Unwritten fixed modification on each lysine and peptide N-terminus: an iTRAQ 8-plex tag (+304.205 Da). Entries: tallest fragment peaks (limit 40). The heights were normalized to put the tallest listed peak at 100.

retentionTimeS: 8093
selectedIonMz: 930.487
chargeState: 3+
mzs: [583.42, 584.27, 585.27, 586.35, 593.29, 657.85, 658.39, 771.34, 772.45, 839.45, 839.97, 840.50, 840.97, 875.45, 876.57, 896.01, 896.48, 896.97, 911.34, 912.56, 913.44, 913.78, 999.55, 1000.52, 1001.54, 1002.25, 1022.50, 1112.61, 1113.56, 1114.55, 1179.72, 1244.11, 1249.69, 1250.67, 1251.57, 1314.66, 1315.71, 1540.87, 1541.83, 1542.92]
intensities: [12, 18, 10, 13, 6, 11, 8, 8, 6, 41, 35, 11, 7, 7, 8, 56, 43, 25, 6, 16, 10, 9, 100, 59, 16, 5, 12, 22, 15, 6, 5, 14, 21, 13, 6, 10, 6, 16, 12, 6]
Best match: EQQNAFYEILHLPNLNEEQR
Posterior probability: 0.90
Alternatives: none
Modified residues: only the fixed ones; Share of listed intensity explained: 60%; Backbone bonds with an ion: 9 of 19; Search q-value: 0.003; Protein match: Immunoglobulin G-binding protein A (spa, P38507); Location: 219-238; Organism: Staphylococcus aureus; Measured neutral mass: 2788.439 Da
Explained peaks:
  999.55 y8
  1112.61 y9
  1249.69 y10
  875.45 b5
  1022.50 b6
  593.29 b7++
  1314.66 b8
  657.85 b8++
  1540.87 b10
  839.45 b11++
  896.01 b12++
  1179.72 b17++
  1244.11 b18++
  1000.52 y8 isotope
  1113.56 y9 isotope
  1250.67 y10 isotope
  1315.71 b8 isotope
  1541.83 b10 isotope

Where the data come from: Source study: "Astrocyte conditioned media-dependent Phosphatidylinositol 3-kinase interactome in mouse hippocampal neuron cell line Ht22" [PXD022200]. In terms of species, the sample is from Mus musculus. Experimental condition: strain: Ht22; material: cells; extract: PI3K p85 immunoprecipitate; mixed channels: astrocyte conditioned media x3, cell-free media x3, blocking-peptide negative control. Protease: trypsin. Peptides were fragmented with CID and the spectra were recorded on Orbitrap Fusion. Fragments were measured at unit resolution, so match them within 0.5 m/z.